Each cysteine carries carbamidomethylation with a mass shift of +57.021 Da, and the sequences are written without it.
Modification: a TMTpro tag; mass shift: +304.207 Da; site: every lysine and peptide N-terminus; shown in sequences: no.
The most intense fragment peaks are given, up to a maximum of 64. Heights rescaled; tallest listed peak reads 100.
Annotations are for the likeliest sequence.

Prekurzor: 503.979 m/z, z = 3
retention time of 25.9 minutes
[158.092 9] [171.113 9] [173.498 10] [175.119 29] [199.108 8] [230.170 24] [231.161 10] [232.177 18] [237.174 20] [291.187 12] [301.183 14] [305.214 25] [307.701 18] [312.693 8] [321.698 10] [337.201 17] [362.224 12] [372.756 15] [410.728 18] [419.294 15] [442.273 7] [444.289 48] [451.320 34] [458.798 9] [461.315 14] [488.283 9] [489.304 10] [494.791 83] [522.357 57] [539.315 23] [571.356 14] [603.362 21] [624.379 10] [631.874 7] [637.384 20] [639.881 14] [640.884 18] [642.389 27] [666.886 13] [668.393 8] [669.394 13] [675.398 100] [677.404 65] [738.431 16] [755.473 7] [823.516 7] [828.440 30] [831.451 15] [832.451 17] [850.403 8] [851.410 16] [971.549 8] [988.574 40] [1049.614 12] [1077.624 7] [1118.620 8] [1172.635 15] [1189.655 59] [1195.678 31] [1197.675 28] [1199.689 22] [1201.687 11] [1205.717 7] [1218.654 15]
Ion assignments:
b1++ 231.161
cleaved tag 305.214
b3-NH3++ 321.698
y1 451.320
b1 461.315
b6++ 494.791
y2 522.357
y3 637.384
b3-NH3 642.389
y4 738.431
b4-NH3 755.473
b6-NH3 971.549
b6 988.574
y7 1049.614
Best candidate: RPTLTDAK, probability 0.98
Theoretical neutral mass: 1508.9172 Da
Share of listed intensity explained: 28%
Cleavages seen: 5 of 7
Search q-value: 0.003
Precursor neutral mass: 1508.915 Da
Order not shown by the fragments: P2-L4

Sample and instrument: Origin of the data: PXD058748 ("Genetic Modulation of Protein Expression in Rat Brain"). The sample under study is from Rattus norvegicus. Sample details: material: whole brain. The protein sample was treated with trypsin for digestion. Acquisition details: instrument Orbitrap Fusion, fragmentation HCD.